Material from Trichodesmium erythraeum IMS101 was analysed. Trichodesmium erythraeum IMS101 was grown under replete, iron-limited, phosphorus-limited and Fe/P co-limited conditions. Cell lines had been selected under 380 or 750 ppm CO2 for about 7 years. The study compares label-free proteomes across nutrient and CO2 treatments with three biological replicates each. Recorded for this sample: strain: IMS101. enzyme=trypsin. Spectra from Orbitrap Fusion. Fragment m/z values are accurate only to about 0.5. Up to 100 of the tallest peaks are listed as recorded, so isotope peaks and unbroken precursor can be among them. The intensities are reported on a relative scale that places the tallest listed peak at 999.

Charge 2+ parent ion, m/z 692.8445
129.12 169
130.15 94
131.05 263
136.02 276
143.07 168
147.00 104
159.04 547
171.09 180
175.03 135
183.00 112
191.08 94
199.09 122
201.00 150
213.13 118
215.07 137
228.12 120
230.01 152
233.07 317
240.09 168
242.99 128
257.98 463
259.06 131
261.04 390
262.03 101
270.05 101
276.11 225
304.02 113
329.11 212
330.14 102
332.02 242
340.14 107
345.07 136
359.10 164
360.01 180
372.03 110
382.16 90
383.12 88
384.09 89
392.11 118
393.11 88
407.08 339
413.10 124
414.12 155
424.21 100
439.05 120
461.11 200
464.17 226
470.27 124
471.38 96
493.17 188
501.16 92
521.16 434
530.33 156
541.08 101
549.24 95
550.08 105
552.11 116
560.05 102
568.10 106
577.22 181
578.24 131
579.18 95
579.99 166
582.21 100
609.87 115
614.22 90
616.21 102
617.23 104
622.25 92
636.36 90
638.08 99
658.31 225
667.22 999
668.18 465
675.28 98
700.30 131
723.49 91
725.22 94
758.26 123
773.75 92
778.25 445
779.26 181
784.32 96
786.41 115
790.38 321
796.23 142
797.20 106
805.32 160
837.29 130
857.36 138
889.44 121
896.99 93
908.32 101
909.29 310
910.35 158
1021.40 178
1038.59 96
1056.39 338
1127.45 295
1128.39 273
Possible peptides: {"SAVAFLEPYMEK": "very high, 99%"}
Molecular formula: C64H97N13O19S; Calculated mass: 1383.6744 Da; Share of listed intensity explained: 32%; Bonds covered: 9 of 11; From protein: Methionine synthase (Tery_2492, Q111X5); Protein's organism: Trichodesmium erythraeum; Neutral mass: 1383.674 Da; Residues the ladder does not order: S1-A2, P8-Y9
Assigned peaks: y1 = 147.00 | y2 = 276.11 | y3 = 407.08 | y5 = 667.22 | y6 = 796.23 | y7 = 909.29 | y8 = 1056.39 | y9 = 1127.45 | b2 = 159.04 | b3 = 257.98 | b4 = 329.11 | b3-H2O = 240.09 | b7-H2O = 700.30 | a2 = 131.05 | a3 = 230.01 | Imm-Y = 136.02 | y5 iso1 = 668.18 | y7 iso1 = 910.35